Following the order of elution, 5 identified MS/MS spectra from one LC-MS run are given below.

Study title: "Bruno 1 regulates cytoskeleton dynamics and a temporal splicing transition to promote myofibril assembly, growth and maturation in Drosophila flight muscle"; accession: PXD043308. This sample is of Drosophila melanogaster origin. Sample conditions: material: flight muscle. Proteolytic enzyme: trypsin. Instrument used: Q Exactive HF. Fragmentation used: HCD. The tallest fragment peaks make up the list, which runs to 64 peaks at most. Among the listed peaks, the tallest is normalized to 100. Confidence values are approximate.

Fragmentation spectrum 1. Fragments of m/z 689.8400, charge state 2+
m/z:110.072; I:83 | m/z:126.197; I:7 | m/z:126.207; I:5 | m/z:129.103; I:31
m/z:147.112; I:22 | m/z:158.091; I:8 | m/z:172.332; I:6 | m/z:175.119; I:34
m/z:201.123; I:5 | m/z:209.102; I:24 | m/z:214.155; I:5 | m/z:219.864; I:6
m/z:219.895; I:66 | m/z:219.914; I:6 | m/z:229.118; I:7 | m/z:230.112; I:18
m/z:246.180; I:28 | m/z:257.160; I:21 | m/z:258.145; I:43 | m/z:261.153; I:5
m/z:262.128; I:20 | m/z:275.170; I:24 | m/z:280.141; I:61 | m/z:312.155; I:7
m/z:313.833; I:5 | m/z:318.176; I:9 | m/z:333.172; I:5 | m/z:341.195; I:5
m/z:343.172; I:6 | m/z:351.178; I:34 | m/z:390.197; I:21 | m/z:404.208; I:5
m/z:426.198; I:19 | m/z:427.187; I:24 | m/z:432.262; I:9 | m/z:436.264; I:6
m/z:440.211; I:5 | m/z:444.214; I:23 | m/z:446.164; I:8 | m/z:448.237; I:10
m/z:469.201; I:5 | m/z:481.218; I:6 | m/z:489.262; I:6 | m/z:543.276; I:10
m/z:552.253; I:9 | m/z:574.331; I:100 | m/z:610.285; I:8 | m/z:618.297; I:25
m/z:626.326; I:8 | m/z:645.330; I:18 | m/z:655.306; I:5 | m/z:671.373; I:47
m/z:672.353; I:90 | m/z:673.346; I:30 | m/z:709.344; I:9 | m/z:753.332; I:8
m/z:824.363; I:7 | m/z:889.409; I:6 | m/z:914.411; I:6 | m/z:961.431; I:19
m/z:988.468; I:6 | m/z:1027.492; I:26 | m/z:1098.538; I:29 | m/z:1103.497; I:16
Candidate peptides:
- AAHALC(+57.02)QHVDQK selected as M+1 | high
Assigned peaks:
m/z:110.072; I:83; label:immonium H | m/z:126.197; I:7; label:? | m/z:126.207; I:5; label:? | m/z:129.103; I:31; label:y1-H2O
m/z:147.112; I:22; label:y1 | m/z:158.091; I:8; label:? | m/z:172.332; I:6; label:? | m/z:175.119; I:34; label:?
m/z:201.123; I:5; label:? | m/z:209.102; I:24; label:? | m/z:214.155; I:5; label:? | m/z:219.864; I:6; label:?
m/z:219.895; I:66; label:? | m/z:219.914; I:6; label:? | m/z:229.118; I:7; label:? | m/z:230.112; I:18; label:?
m/z:246.180; I:28; label:? | m/z:257.160; I:21; label:y2-H2O | m/z:258.145; I:43; label:y2-NH3 | m/z:261.153; I:5; label:?
m/z:262.128; I:20; label:b3-H2O | m/z:275.170; I:24; label:y2 | m/z:280.141; I:61; label:b3 | m/z:312.155; I:7; label:?
m/z:313.833; I:5; label:? | m/z:318.176; I:9; label:? | m/z:333.172; I:5; label:b4-H2O | m/z:341.195; I:5; label:?
m/z:343.172; I:6; label:? | m/z:351.178; I:34; label:b4 | m/z:390.197; I:21; label:y3 | m/z:404.208; I:5; label:?
m/z:426.198; I:19; label:? | m/z:427.187; I:24; label:? | m/z:432.262; I:9; label:? | m/z:436.264; I:6; label:?
m/z:440.211; I:5; label:? | m/z:444.214; I:23; label:? | m/z:446.164; I:8; label:? | m/z:448.237; I:10; label:?
m/z:469.201; I:5; label:? | m/z:481.218; I:6; label:? | m/z:489.262; I:6; label:y4 | m/z:543.276; I:10; label:?
m/z:552.253; I:9; label:b10++ | m/z:574.331; I:100; label:? | m/z:610.285; I:8; label:? | m/z:618.297; I:25; label:y10++
m/z:626.326; I:8; label:y5 | m/z:645.330; I:18; label:? | m/z:655.306; I:5; label:? | m/z:671.373; I:47; label:?
m/z:672.353; I:90; label:? | m/z:673.346; I:30; label:? | m/z:709.344; I:9; label:? | m/z:753.332; I:8; label:?
m/z:824.363; I:7; label:? | m/z:889.409; I:6; label:b8 | m/z:914.411; I:6; label:y7 | m/z:961.431; I:19; label:?
m/z:988.468; I:6; label:b9 | m/z:1027.492; I:26; label:y8 | m/z:1098.538; I:29; label:y9 | m/z:1103.497; I:16; label:b10

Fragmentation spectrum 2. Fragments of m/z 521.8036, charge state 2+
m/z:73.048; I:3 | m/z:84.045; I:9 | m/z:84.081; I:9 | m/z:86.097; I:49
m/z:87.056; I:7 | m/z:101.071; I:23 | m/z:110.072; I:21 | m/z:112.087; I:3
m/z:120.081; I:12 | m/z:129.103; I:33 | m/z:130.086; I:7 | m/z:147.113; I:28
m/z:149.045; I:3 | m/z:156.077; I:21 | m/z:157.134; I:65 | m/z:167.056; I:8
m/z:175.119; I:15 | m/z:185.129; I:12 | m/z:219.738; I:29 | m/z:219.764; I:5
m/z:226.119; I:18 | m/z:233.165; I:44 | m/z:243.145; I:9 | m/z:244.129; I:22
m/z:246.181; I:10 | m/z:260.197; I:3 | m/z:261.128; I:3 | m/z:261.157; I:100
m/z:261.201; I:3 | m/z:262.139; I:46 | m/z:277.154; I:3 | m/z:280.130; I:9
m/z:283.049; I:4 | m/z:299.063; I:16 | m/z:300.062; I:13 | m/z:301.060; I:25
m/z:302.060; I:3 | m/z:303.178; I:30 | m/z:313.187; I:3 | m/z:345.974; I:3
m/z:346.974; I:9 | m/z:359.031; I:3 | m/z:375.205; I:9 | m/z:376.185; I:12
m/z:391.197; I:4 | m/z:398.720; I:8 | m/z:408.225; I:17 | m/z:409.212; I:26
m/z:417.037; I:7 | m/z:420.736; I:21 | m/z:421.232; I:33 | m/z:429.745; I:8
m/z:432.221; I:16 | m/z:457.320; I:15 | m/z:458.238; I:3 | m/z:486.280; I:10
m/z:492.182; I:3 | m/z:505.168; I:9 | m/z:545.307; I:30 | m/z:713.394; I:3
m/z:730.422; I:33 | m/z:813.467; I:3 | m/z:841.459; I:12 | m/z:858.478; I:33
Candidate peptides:
- AIQK(+57.02)LEQR | fairly high
Assigned peaks:
m/z:73.048; I:3; label:? | m/z:84.045; I:9; label:immonium E-H2O | m/z:84.081; I:9; label:? | m/z:86.097; I:49; label:immonium L/I
m/z:87.056; I:7; label:? | m/z:101.071; I:23; label:immonium Q | m/z:110.072; I:21; label:? | m/z:112.087; I:3; label:immonium R-NH3
m/z:120.081; I:12; label:? | m/z:129.103; I:33; label:? | m/z:130.086; I:7; label:? | m/z:147.113; I:28; label:?
m/z:149.045; I:3; label:? | m/z:156.077; I:21; label:? | m/z:157.134; I:65; label:a2 | m/z:167.056; I:8; label:?
m/z:175.119; I:15; label:y1 | m/z:185.129; I:12; label:b2 | m/z:219.738; I:29; label:? | m/z:219.764; I:5; label:?
m/z:226.119; I:18; label:? | m/z:233.165; I:44; label:? | m/z:243.145; I:9; label:? | m/z:244.129; I:22; label:?
m/z:246.181; I:10; label:? | m/z:260.197; I:3; label:? | m/z:261.128; I:3; label:? | m/z:261.157; I:100; label:?
m/z:261.201; I:3; label:? | m/z:262.139; I:46; label:? | m/z:277.154; I:3; label:? | m/z:280.130; I:9; label:?
m/z:283.049; I:4; label:? | m/z:299.063; I:16; label:? | m/z:300.062; I:13; label:? | m/z:301.060; I:25; label:?
m/z:302.060; I:3; label:? | m/z:303.178; I:30; label:y2 | m/z:313.187; I:3; label:b3 | m/z:345.974; I:3; label:?
m/z:346.974; I:9; label:? | m/z:359.031; I:3; label:? | m/z:375.205; I:9; label:? | m/z:376.185; I:12; label:?
m/z:391.197; I:4; label:? | m/z:398.720; I:8; label:? | m/z:408.225; I:17; label:? | m/z:409.212; I:26; label:?
m/z:417.037; I:7; label:? | m/z:420.736; I:21; label:y6-H2O++ | m/z:421.232; I:33; label:y6-NH3++ | m/z:429.745; I:8; label:y6++
m/z:432.221; I:16; label:y3 | m/z:457.320; I:15; label:? | m/z:458.238; I:3; label:? | m/z:486.280; I:10; label:y7++
m/z:492.182; I:3; label:? | m/z:505.168; I:9; label:? | m/z:545.307; I:30; label:y4 | m/z:713.394; I:3; label:y5-NH3
m/z:730.422; I:33; label:y5 | m/z:813.467; I:3; label:? | m/z:841.459; I:12; label:y6-NH3 | m/z:858.478; I:33; label:y6

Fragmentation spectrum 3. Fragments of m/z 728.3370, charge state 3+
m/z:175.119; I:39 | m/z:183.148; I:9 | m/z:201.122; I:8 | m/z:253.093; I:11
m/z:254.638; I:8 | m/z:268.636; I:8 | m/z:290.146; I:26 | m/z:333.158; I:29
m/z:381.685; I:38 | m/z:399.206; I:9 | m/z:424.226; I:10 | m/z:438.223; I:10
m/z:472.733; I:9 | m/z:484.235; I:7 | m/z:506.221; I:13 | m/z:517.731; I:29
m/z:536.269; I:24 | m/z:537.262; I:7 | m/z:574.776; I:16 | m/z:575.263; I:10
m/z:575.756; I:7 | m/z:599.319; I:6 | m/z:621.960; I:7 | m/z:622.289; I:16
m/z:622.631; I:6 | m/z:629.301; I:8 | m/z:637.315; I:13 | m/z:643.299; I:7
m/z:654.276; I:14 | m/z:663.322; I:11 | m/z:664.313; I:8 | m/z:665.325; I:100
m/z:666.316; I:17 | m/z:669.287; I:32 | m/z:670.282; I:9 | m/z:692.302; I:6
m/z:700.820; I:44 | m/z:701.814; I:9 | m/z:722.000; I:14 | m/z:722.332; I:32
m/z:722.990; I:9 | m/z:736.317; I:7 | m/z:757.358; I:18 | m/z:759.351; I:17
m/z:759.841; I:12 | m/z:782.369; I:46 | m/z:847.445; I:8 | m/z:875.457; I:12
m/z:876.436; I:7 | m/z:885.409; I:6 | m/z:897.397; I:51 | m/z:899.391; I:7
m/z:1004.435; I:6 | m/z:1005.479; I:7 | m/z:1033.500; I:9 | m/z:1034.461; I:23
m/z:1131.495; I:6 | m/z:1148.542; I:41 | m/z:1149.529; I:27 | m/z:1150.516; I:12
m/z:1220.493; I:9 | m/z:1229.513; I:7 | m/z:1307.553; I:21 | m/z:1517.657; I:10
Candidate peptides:
- RNQHEPISADHDLYSEDR selected as M+1 | high
Assigned peaks:
m/z:175.119; I:39; label:y1 | m/z:183.148; I:9; label:? | m/z:201.122; I:8; label:internal-IS | m/z:253.093; I:11; label:internal-DH
m/z:254.638; I:8; label:? | m/z:268.636; I:8; label:b4++ | m/z:290.146; I:26; label:y2 | m/z:333.158; I:29; label:b5++
m/z:381.685; I:38; label:b6++ | m/z:399.206; I:9; label:b3 | m/z:424.226; I:10; label:? | m/z:438.223; I:10; label:b7++
m/z:472.733; I:9; label:b8-H2O++ | m/z:484.235; I:7; label:? | m/z:506.221; I:13; label:y4 | m/z:517.731; I:29; label:y8++
m/z:536.269; I:24; label:b4 | m/z:537.262; I:7; label:? | m/z:574.776; I:16; label:b10++ | m/z:575.263; I:10; label:?
m/z:575.756; I:7; label:? | m/z:599.319; I:6; label:? | m/z:621.960; I:7; label:? | m/z:622.289; I:16; label:?
m/z:622.631; I:6; label:? | m/z:629.301; I:8; label:? | m/z:637.315; I:13; label:? | m/z:643.299; I:7; label:b11++
m/z:654.276; I:14; label:y11++ | m/z:663.322; I:11; label:? | m/z:664.313; I:8; label:? | m/z:665.325; I:100; label:?
m/z:666.316; I:17; label:? | m/z:669.287; I:32; label:y5 | m/z:670.282; I:9; label:? | m/z:692.302; I:6; label:b12-NH3++
m/z:700.820; I:44; label:b12++ | m/z:701.814; I:9; label:y12-H2O++ | m/z:722.000; I:14; label:parent-H2O+++ | m/z:722.332; I:32; label:parent-NH3+++
m/z:722.990; I:9; label:? | m/z:736.317; I:7; label:? | m/z:757.358; I:18; label:b13++ | m/z:759.351; I:17; label:y13++
m/z:759.841; I:12; label:? | m/z:782.369; I:46; label:y6 | m/z:847.445; I:8; label:? | m/z:875.457; I:12; label:b7
m/z:876.436; I:7; label:? | m/z:885.409; I:6; label:? | m/z:897.397; I:51; label:y7 | m/z:899.391; I:7; label:?
m/z:1004.435; I:6; label:b17++ | m/z:1005.479; I:7; label:? | m/z:1033.500; I:9; label:b9 | m/z:1034.461; I:23; label:y8
m/z:1131.495; I:6; label:? | m/z:1148.542; I:41; label:b10 | m/z:1149.529; I:27; label:? | m/z:1150.516; I:12; label:?
m/z:1220.493; I:9; label:? | m/z:1229.513; I:7; label:? | m/z:1307.553; I:21; label:y11 | m/z:1517.657; I:10; label:?

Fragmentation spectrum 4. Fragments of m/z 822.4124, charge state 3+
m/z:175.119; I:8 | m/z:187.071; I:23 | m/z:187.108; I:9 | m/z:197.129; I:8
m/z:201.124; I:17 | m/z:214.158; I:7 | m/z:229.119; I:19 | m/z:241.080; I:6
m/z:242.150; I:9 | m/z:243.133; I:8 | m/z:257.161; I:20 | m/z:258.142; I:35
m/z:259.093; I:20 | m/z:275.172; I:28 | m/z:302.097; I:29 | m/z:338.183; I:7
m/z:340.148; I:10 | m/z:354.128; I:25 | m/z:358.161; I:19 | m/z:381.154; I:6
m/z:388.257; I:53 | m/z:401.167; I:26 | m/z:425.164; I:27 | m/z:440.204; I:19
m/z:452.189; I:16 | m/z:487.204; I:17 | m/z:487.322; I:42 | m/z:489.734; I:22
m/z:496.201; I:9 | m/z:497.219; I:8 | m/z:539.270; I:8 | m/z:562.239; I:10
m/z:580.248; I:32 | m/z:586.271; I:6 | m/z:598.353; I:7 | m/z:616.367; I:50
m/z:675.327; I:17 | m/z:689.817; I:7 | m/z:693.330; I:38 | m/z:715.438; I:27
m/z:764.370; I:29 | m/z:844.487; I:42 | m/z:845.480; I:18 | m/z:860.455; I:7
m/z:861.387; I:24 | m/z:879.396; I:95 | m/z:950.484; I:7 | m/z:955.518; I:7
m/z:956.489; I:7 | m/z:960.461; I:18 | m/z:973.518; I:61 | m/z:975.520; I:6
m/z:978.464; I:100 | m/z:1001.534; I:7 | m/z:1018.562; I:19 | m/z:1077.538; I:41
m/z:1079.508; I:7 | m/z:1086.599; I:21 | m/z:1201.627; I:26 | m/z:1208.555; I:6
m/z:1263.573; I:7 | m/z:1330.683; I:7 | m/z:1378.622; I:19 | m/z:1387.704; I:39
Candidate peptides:
- ENHAQIADVVGEDLEEVEVLQK selected as M+1 | high
Assigned peaks:
m/z:175.119; I:8; label:? | m/z:187.071; I:23; label:internal-AD | m/z:187.108; I:9; label:? | m/z:197.129; I:8; label:?
m/z:201.124; I:17; label:internal-DL-CO | m/z:214.158; I:7; label:? | m/z:229.119; I:19; label:internal-DL | m/z:241.080; I:6; label:internal-EE-H2O
m/z:242.150; I:9; label:internal-QI | m/z:243.133; I:8; label:internal-LE | m/z:257.161; I:20; label:y2-H2O | m/z:258.142; I:35; label:y2-NH3
m/z:259.093; I:20; label:internal-EE | m/z:275.172; I:28; label:y2 | m/z:302.097; I:29; label:internal-GED | m/z:338.183; I:7; label:?
m/z:340.148; I:10; label:internal-EDL-H2O | m/z:354.128; I:25; label:? | m/z:358.161; I:19; label:internal-EDL | m/z:381.154; I:6; label:b3
m/z:388.257; I:53; label:y3 | m/z:401.167; I:26; label:internal-VGED | m/z:425.164; I:27; label:? | m/z:440.204; I:19; label:b8++
m/z:452.189; I:16; label:b4 | m/z:487.204; I:17; label:internal-EDLE | m/z:487.322; I:42; label:y4 | m/z:489.734; I:22; label:b9++
m/z:496.201; I:9; label:? | m/z:497.219; I:8; label:? | m/z:539.270; I:8; label:b10++ | m/z:562.239; I:10; label:b5-H2O
m/z:580.248; I:32; label:b5 | m/z:586.271; I:6; label:? | m/z:598.353; I:7; label:y5-H2O | m/z:616.367; I:50; label:y5
m/z:675.327; I:17; label:b6-H2O | m/z:689.817; I:7; label:b13++ | m/z:693.330; I:38; label:b6 | m/z:715.438; I:27; label:y6
m/z:764.370; I:29; label:b7 | m/z:844.487; I:42; label:y7 | m/z:845.480; I:18; label:? | m/z:860.455; I:7; label:?
m/z:861.387; I:24; label:b8-H2O | m/z:879.396; I:95; label:b8 | m/z:950.484; I:7; label:? | m/z:955.518; I:7; label:y8-H2O
m/z:956.489; I:7; label:y8-NH3 | m/z:960.461; I:18; label:b9-H2O | m/z:973.518; I:61; label:y8 | m/z:975.520; I:6; label:?
m/z:978.464; I:100; label:b9 | m/z:1001.534; I:7; label:? | m/z:1018.562; I:19; label:? | m/z:1077.538; I:41; label:b10
m/z:1079.508; I:7; label:? | m/z:1086.599; I:21; label:y9 | m/z:1201.627; I:26; label:y10 | m/z:1208.555; I:6; label:?
m/z:1263.573; I:7; label:b12 | m/z:1330.683; I:7; label:y11 | m/z:1378.622; I:19; label:b13 | m/z:1387.704; I:39; label:y12

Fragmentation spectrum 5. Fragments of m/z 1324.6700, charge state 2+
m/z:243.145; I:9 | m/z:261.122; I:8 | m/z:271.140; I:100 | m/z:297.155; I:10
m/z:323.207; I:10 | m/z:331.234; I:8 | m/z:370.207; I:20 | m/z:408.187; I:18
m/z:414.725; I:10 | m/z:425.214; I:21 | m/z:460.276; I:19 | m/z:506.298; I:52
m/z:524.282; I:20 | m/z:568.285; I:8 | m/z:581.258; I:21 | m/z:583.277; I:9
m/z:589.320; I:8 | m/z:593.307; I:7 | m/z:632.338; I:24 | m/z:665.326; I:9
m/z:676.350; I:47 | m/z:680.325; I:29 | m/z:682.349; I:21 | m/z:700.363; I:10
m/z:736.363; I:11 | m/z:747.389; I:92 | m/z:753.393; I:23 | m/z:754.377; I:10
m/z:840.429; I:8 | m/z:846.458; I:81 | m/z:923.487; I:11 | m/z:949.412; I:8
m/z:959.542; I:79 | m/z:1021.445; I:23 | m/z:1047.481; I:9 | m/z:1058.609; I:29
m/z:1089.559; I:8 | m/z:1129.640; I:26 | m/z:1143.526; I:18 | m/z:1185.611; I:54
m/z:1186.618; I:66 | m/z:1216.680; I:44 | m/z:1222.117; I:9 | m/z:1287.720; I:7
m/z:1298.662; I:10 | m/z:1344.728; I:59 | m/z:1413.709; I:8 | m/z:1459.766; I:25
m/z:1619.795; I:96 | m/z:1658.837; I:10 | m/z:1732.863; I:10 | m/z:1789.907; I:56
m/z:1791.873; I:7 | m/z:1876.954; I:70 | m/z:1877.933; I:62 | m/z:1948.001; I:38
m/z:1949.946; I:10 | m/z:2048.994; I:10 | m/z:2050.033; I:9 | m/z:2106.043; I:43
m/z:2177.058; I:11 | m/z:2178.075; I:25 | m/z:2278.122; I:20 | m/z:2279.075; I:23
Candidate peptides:
- NGVVTAGTASGIC(+57.02)DGASAVIVASEEALK selected as M+1 | high
Assigned peaks:
m/z:243.145; I:9; label:a3 | m/z:261.122; I:8; label:? | m/z:271.140; I:100; label:b3 | m/z:297.155; I:10; label:?
m/z:323.207; I:10; label:? | m/z:331.234; I:8; label:y3 | m/z:370.207; I:20; label:b4 | m/z:408.187; I:18; label:?
m/z:414.725; I:10; label:? | m/z:425.214; I:21; label:? | m/z:460.276; I:19; label:y4 | m/z:506.298; I:52; label:?
m/z:524.282; I:20; label:b6-H2O | m/z:568.285; I:8; label:? | m/z:581.258; I:21; label:? | m/z:583.277; I:9; label:?
m/z:589.320; I:8; label:y5 | m/z:593.307; I:7; label:? | m/z:632.338; I:24; label:? | m/z:665.326; I:9; label:?
m/z:676.350; I:47; label:y6 | m/z:680.325; I:29; label:? | m/z:682.349; I:21; label:b8-H2O | m/z:700.363; I:10; label:b8
m/z:736.363; I:11; label:? | m/z:747.389; I:92; label:y7 | m/z:753.393; I:23; label:b9-H2O | m/z:754.377; I:10; label:b9-NH3
m/z:840.429; I:8; label:b10-H2O | m/z:846.458; I:81; label:y8 | m/z:923.487; I:11; label:? | m/z:949.412; I:8; label:?
m/z:959.542; I:79; label:y9 | m/z:1021.445; I:23; label:? | m/z:1047.481; I:9; label:? | m/z:1058.609; I:29; label:y10
m/z:1089.559; I:8; label:? | m/z:1129.640; I:26; label:y11 | m/z:1143.526; I:18; label:? | m/z:1185.611; I:54; label:?
m/z:1186.618; I:66; label:? | m/z:1216.680; I:44; label:y12 | m/z:1222.117; I:9; label:? | m/z:1287.720; I:7; label:y13
m/z:1298.662; I:10; label:? | m/z:1344.728; I:59; label:y14 | m/z:1413.709; I:8; label:? | m/z:1459.766; I:25; label:y15
m/z:1619.795; I:96; label:y16 | m/z:1658.837; I:10; label:? | m/z:1732.863; I:10; label:y17 | m/z:1789.907; I:56; label:y18
m/z:1791.873; I:7; label:? | m/z:1876.954; I:70; label:y19 | m/z:1877.933; I:62; label:? | m/z:1948.001; I:38; label:?
m/z:1949.946; I:10; label:? | m/z:2048.994; I:10; label:y21 | m/z:2050.033; I:9; label:? | m/z:2106.043; I:43; label:y22
m/z:2177.058; I:11; label:y23 | m/z:2178.075; I:25; label:y23 isotope | m/z:2278.122; I:20; label:y24 | m/z:2279.075; I:23; label:?